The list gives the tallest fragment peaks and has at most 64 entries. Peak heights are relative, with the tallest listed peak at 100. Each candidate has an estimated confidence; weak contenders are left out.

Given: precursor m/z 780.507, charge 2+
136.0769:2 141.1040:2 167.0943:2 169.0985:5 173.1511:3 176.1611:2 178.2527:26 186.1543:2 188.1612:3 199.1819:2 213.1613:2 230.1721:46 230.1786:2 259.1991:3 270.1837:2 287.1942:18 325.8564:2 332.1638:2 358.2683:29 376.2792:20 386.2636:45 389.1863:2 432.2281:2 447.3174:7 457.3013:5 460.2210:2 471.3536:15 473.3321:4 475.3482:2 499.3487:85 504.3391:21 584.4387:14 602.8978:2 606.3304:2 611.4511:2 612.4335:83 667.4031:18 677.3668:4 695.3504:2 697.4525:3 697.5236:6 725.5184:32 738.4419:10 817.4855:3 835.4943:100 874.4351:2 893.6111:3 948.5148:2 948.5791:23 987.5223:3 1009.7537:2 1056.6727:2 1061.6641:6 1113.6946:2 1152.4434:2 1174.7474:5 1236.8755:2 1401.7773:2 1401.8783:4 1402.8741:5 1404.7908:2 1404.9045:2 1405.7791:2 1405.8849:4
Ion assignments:
* 376.2792 = y1 +K[+229.1629]
* 447.3174 = y2 +A
* 504.3391 = y3 +G
* 667.4031 = y4 +Y
* 738.4419 = y5 +A
* 835.4943 = y6 +P
* 948.5791 = y7 +I
* 1061.6641 = y8 +I
* 1174.7474 = y9 +L
* 287.1942 = b1 +[+229.1629]-G
* 386.2636 = b2 +V
* 499.3487 = b3 +L
* 612.4335 = b4 +I
* 725.5184 = b5 +I
* 893.6111 = b7 +PA
* 1056.6727 = b8 +Y
* 1113.6946 = b9 +G
* 259.1991 = a1
* 358.2683 = a2
* 471.3536 = a3
* 584.4387 = a4
* 697.5236 = a5
* 141.1040 = internal-PA-CO
* 169.0985 = internal-PA
* 213.1613 = internal-VL
* 332.1638 = internal-PAY
* 389.1863 = internal-PAYG
* 460.2210 = internal-PAYGA
* 136.0769 = imm Y
* 230.1721 = whole tag
Best hit: [+229.1629]-GVLIIPAYGAK[+229.1629] (very strong)
Modified residues: a TMT 6/10/11-plex tag on the N-terminus and a TMT 6/10/11-plex tag on K11 | Formula: C69[13C]8H128N14[15N]2O17 | Theoretical neutral mass: 1558.9852 Da | Share of listed intensity explained: 84% | Cleavages seen: 10 of 10 | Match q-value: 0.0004 | Protein match: ATP-dependent DNA helicase replicase (Dhaf_2268, B8FST8) | Residues: 689-699 | Observed mass: 1558.999 Da

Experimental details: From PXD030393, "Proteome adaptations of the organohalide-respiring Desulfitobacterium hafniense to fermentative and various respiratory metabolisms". The sample was obtained from Desulfitobacterium hafniense DCB-2. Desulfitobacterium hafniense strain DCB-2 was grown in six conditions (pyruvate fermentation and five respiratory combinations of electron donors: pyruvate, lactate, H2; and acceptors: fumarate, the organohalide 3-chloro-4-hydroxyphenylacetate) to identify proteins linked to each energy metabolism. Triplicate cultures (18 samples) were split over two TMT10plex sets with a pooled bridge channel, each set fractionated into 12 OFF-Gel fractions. Conditions of this sample: strain: DCB-2; material: cells; extract: OFF-Gel peptide fraction; fraction: 12. Peptides were produced with trypsin as the protease. The peptide ions were fragmented by HCD; the mass spectrometer was Orbitrap Fusion Lumos.